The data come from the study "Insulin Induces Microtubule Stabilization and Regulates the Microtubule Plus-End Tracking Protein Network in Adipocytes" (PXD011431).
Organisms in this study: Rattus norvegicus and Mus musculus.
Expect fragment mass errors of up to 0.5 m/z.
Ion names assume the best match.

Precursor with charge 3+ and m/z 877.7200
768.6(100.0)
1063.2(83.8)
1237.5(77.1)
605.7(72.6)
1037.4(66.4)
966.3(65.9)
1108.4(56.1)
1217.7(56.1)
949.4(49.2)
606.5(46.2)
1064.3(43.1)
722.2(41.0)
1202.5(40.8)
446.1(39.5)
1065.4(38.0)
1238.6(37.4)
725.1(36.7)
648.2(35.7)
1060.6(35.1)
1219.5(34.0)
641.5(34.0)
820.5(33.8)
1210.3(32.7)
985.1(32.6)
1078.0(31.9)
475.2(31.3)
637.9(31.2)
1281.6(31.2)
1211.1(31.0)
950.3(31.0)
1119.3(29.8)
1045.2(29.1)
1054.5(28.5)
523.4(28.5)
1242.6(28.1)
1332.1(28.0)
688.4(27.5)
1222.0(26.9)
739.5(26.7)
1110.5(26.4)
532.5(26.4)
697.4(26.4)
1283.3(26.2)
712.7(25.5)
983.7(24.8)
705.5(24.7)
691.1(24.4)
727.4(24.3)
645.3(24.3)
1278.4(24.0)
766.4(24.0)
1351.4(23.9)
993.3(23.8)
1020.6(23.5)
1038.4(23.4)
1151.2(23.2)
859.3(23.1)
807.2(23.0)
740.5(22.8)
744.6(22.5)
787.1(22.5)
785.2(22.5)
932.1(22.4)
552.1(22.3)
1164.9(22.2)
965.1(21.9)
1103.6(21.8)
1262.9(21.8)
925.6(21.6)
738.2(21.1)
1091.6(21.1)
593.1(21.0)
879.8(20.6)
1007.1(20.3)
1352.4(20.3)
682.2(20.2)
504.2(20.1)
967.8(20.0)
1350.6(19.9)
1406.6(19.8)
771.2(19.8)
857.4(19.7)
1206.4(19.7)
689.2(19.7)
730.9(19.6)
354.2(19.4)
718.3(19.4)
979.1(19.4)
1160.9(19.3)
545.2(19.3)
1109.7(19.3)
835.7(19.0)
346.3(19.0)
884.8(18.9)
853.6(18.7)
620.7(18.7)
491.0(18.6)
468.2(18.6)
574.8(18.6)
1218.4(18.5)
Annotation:
ion	m/z
y4	446.1
y8	966.3
y9 +A	1037.4
y10 +A	1108.4
y11 +E	1237.5
y12 +L	1350.6
b5	691.1
b7^2 +EE	475.2
b8 +N	1063.2
b9 +F	1210.3
b9^2	605.7
y9+i	1038.4
b8+i	1064.3
b9+i	1211.1
y11+i	1238.6
Best match: (-17.03)-QM(+15.99)REM(+15.99)EENFALEAANYQDTIGR
Reliability: 99%
PTMs: cyclisation to pyroglutamate on the N-terminus, oxidation on M2 and oxidation on M5
Elemental formula: C109H167N31O41S2
Explained intensity: 24%
Backbone bonds with an ion: 10 of 21
Order not shown by the fragments: Q1-M5, N15-D18, T19-R22